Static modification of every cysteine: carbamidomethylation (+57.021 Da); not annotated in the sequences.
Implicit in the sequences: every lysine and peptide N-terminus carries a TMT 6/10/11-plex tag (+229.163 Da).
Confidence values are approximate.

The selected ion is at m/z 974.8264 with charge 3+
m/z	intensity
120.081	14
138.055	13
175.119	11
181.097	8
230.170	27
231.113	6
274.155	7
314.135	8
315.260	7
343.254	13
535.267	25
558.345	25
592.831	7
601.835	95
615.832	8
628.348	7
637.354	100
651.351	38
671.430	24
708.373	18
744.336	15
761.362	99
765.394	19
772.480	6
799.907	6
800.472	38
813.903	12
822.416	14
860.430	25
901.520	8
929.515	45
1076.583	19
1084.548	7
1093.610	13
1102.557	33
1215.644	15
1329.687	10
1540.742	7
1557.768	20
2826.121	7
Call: LTNLEEFM(ox)AANNNLELVPESLCR
Reliability: confident, 99%
Precursor mass error: +3.7 ppm
Bonds covered: 14 of 22
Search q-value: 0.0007
Protein match: Protein flightless-1 homolog (FLII, Q13045)
Residues: 316-338
Taxon: Homo sapiens
Precursor neutral mass: 2921.457 Da
Residues the ladder does not order: T2-N3, M8-A10, E15-L16, P18-E19, S20-C22
Interpreted peaks: y1 175.119, y4 535.267, y6 761.362, y7 860.430, y9 1102.557, y10 1215.644, y11 1329.687, y13 1557.768, b1 343.254, b3 558.345, b4 671.430, b5 800.472, b6 929.515, b7 1076.583, y6-NH3 744.336, y9-H2O 1084.548, y13-NH3 1540.742, a1 315.260, a5 772.480, a6 901.520, PES internal 314.135, imm(F) 120.081, intact tag 230.170

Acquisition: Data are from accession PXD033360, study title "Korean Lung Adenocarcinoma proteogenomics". The sample was sourced from Homo sapiens. The peptides come from proteins digested with trypsin. Run on Q Exactive, fragmented with HCD.